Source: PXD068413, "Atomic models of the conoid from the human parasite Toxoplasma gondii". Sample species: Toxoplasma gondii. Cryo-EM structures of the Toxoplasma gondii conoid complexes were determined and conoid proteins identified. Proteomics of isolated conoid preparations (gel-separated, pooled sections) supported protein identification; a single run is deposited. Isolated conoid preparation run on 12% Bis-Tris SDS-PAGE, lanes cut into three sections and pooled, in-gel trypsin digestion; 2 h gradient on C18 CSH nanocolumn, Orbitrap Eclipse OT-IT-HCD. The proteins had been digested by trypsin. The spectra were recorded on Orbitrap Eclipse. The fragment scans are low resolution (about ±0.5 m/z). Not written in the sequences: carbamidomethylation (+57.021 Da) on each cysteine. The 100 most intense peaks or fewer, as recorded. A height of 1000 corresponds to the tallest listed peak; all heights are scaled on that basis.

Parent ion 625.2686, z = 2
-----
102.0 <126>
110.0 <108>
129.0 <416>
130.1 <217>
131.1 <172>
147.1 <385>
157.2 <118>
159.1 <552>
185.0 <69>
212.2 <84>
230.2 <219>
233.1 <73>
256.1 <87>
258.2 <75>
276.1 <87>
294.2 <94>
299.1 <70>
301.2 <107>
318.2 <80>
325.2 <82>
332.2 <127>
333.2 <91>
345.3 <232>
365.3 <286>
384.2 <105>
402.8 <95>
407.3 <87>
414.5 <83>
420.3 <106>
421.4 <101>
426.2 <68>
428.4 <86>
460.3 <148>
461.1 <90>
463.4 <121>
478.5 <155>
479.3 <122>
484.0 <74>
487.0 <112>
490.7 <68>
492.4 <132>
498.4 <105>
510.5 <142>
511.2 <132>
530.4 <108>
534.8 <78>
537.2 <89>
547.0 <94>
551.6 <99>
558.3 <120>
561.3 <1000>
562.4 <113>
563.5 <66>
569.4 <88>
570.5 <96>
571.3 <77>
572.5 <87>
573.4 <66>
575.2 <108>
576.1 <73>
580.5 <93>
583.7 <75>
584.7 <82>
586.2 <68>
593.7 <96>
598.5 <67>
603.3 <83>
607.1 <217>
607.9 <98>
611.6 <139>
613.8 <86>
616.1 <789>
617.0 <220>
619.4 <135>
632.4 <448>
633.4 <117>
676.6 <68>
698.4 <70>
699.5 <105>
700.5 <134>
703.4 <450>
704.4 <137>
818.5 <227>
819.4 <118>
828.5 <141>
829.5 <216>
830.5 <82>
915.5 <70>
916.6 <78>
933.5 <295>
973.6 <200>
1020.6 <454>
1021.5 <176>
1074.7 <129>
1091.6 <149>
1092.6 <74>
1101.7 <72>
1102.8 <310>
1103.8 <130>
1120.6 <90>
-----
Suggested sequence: TGASDDAGDDGIR
Confidence: 99%
PTMs: none
Formula: C47H76N16O24
Mass error: +0.6 ppm
Explained intensity: 34%
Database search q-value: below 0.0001
Protein match: Transmembrane protein (TGME49_235130, S8EZY3)
Precursor neutral mass: 1248.523 Da
Order not fixed by the main ion series: T1-G2, G8-D9, G11-R13
Ions assigned: 616.1 (precursor-H2O²⁺), 159.1 (b2), 1020.6 (y10), 703.4 (y7), 632.4 (y6), 933.5 (y9), 345.3 (y3), 818.5 (y8), 230.2 (b3), 1021.5 (y10 isotope), 1091.6 (y11), 460.3 (y4), 704.4 (y7 isotope), 558.3 (y5-NH3), 157.2 (y1-H2O), 819.4 (y8 isotope), 633.4 (y6 isotope), 212.2 (b3-H2O), 916.6 (y9-NH3), 1092.6 (y11 isotope), 299.1 (b4-H2O), 915.5 (y9-H2O)